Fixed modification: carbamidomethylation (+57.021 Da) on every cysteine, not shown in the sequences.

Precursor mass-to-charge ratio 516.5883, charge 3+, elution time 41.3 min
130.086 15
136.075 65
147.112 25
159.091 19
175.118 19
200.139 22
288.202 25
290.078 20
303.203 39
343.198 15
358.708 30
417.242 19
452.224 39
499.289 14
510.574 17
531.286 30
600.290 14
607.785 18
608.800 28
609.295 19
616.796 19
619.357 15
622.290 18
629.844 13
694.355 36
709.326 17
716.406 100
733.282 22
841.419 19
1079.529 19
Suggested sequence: CEISENVPGKWTK
Chance of being right: 0.99
Modified residues: only the fixed ones
Molecular formula: C67H106N18O22S
Monoisotopic mass: 1546.7450 Da
Precursor mass error: -1.2 ppm
Bond coverage: 6 of 12
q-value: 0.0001
Protein match: Myosin-binding protein C, slow-type (Mybpc1, A0A571BEN1)
Position in protein: 441-453
Neutral mass: 1546.743 Da
Residues the ladder does not order: I3-N6, G9-T12
Interpreted peaks: y1 at 147.112; y5 at 619.357; y6 at 716.406; y6^2+ at 358.708; y11^2+ at 629.844; y12^2+ at 694.355; b2 at 290.078; b6 at 733.282; y1-NH3 at 130.086; immonium W at 159.091

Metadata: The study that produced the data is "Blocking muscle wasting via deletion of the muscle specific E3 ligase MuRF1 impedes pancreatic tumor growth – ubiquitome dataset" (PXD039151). The sample was obtained from Mus musculus. Sample details: material: tibialis anterior muscle (pooled); extract: diGly (K-ε-GG) ubiquitin remnant peptide enrichment. The protease used was trypsin. Instrument: Orbitrap Fusion Lumos (fragmentation by HCD).